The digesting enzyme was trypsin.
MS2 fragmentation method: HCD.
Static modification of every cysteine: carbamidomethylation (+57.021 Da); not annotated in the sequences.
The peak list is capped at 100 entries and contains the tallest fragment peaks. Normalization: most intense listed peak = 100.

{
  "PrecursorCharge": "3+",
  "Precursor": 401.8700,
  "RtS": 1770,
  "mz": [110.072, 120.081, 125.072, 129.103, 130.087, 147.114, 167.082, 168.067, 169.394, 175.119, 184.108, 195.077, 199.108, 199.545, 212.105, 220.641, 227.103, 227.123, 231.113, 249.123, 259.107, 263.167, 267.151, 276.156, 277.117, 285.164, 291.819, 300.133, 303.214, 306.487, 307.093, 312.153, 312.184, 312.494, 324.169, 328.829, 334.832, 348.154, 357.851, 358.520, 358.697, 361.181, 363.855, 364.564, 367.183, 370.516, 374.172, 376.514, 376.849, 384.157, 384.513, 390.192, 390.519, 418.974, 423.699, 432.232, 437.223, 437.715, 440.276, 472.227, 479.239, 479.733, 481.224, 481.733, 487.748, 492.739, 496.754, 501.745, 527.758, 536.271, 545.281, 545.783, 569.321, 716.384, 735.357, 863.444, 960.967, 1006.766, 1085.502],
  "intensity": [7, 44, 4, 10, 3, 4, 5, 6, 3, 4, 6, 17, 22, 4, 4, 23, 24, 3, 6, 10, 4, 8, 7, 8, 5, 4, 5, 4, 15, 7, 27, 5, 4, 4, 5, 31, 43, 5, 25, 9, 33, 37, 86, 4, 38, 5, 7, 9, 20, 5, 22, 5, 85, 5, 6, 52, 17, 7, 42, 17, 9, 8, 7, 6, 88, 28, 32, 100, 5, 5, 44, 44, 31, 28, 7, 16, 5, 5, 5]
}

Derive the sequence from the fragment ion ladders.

Since the precursor at m/z 401.8700 has charge 3+, its neutral mass is 1202.588 Da.

The y ions, taken from the C-terminus, build up from water plus a proton (19.018):
y1 147.114: +128.096 = K
y2 303.214: +156.100 = R
y3 440.276: +137.062 = H
y4 569.321: +129.045 = E
y5 716.384: +147.063 = F
y6 863.444: +147.060 = F
Interval from the last y ion to the full peptide (MH+): 340.15 = a gap that this step does not resolve

These singly charged ions give only part of the sequence: (340.15 Da)FFEHRK.

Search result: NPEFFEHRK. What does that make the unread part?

NPE weighs 340.138, for the gap of 340.15.
Calculated mass 1202.583 Da; observed 1202.588 Da.

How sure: 99%
Peak labels: y(1) 147.114, y(2) 303.214, y(3) 440.276, y(3)²⁺ 220.641, y(4) 569.321, y(4)²⁺ 285.164, y(5) 716.384, y(5)²⁺ 358.697, y(6) 863.444, y(6)²⁺ 432.232, y(7)²⁺ 496.754, y(8)²⁺ 545.281, y(8)³⁺ 363.855, b(2) 212.105, y(1)-H2O 129.103, y(1)-NH3 130.087, y(4)-H2O²⁺ 276.156, y(7)-H2O²⁺ 487.748, y(8)-H2O²⁺ 536.271, b(2)-NH3 195.077, a(2) 184.108, internal PEF 374.172, imm H 110.072, imm F 120.081, y(8)²⁺+i 545.783